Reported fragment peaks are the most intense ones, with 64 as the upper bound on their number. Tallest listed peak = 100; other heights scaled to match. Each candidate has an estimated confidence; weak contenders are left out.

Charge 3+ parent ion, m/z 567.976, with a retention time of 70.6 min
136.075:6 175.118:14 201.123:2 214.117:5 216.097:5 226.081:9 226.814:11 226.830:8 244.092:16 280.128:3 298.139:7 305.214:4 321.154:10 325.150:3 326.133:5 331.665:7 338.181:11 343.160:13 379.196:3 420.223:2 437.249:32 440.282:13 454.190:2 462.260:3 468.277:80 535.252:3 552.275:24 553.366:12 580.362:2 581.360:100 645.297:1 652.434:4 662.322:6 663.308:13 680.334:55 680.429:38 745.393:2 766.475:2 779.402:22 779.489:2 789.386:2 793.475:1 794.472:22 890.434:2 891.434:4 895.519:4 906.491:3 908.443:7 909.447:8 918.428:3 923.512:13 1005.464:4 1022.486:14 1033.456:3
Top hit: [+304.2071]-YIVNEVQDVYR - very strong
Mods: a TMTpro tag on the N-terminus; Chemical formula: C71[13C]7H121N17[15N]2O23; Theoretical neutral mass: 1700.9058 Da; Matched intensity: 90%; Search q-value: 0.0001; Precursor neutral mass: 1700.906 Da; Order taken from the database: none
Fragment matches:
mz,ion
136.075,Imm-Y
175.118,y1
214.117,internal VN
216.097,internal NE-CO
226.081,internal NE-H2O
244.092,internal NE
305.214,whole tag
321.154,y2-NH3
325.150,internal VNE-H2O
331.665,y5-H2O++
338.181,y2
343.160,internal VNE
420.223,y3-NH3
437.249,y3
440.282,a1
468.277,b1
535.252,y4-NH3
552.275,y4
553.366,a2
581.360,b2
652.434,a3
662.322,y5-H2O
663.308,y5-NH3
680.334,y5
680.429,b3
766.475,a4
779.402,y6
794.472,b4
890.434,y7-H2O
895.519,a5
906.491,b5-NH3
908.443,y7
909.447,y7 13C
923.512,b5
1005.464,y8-NH3
1022.486,y8

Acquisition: Proteins were cut into peptides with trypsin. Acquisition instrument: Orbitrap Fusion Lumos.